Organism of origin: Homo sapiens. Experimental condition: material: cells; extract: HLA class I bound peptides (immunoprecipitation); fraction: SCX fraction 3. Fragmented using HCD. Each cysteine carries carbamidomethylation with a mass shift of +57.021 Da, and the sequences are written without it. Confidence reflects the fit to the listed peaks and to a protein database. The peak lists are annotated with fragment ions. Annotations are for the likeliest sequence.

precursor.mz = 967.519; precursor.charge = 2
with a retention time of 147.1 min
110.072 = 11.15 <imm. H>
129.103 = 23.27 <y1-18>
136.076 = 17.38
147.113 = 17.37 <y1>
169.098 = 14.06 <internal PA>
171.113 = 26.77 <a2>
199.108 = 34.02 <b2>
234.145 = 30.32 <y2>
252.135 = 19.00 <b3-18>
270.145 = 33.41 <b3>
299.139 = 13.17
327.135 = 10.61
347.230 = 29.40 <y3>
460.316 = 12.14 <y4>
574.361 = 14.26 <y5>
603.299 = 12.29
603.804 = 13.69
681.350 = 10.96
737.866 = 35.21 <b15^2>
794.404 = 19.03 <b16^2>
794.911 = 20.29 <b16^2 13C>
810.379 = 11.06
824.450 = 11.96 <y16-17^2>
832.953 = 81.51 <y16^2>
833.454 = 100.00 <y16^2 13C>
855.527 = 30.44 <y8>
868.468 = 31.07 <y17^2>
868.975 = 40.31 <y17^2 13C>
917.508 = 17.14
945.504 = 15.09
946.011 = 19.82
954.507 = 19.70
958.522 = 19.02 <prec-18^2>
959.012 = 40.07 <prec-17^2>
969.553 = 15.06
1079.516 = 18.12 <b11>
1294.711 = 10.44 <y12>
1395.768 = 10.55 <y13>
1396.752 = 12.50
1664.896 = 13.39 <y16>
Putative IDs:
* TPAPATTTSHNPLANILSK, 99%
Elemental formula: C84H140N24O28
Bond coverage: 10 of 18
From protein: Regulation of nuclear pre-mRNA domain-containing protein 2 (RPRD2, Q5VT52)
Residues: 495-513
Species: Homo sapiens
Order not shown by the fragments: T1-P2, P4-T6, T8-N11, P12-A14